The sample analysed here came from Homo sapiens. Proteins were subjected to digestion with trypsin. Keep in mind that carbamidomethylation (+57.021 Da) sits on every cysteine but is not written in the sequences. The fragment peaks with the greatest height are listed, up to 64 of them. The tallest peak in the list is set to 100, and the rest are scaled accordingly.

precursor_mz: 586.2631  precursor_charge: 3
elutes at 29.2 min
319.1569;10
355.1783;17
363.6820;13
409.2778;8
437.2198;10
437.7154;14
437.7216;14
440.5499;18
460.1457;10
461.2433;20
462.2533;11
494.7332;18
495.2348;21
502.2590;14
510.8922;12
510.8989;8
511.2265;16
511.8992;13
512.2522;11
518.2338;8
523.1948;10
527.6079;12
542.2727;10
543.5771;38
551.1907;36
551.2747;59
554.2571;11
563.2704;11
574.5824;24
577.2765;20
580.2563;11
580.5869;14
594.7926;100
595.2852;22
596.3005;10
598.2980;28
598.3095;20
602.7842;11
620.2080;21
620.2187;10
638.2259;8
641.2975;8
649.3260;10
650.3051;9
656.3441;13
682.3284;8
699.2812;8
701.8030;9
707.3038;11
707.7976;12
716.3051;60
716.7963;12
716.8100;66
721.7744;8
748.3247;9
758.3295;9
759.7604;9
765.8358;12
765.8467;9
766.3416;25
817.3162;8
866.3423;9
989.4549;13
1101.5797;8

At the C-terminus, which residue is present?
The residue is arginine (R).

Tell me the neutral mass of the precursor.
Multiplying (m/z − 1.00728) by 3 gives a neutral mass of 1755.767 Da.

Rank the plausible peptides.
EPVY[+79.9663]SLDFQHGTAGR (prob. 99%)

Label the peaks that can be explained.
355.18 -> y7-NH3++, 363.68 -> y7++, 437.22 -> y8++, 461.24 -> y5+, 494.73 -> y9++, 495.23 -> y9++ 13C, 510.89 -> y13+++, 511.23 -> y13+++ 13C, 542.27 -> y10-H2O++, 551.19 -> b4-H2O+, 551.27 -> y10++, 580.26 -> parent-H2O+++, 580.59 -> parent-NH3+++, 594.79 -> y11++, 598.31 -> y6+, 638.23 -> b5-H2O+, 707.30 -> y12-H2O++, 707.80 -> y12-NH3++, 716.31 -> y12++, 716.81 -> y12++ 13C, 765.84 -> y13++, 866.34 -> b7-H2O+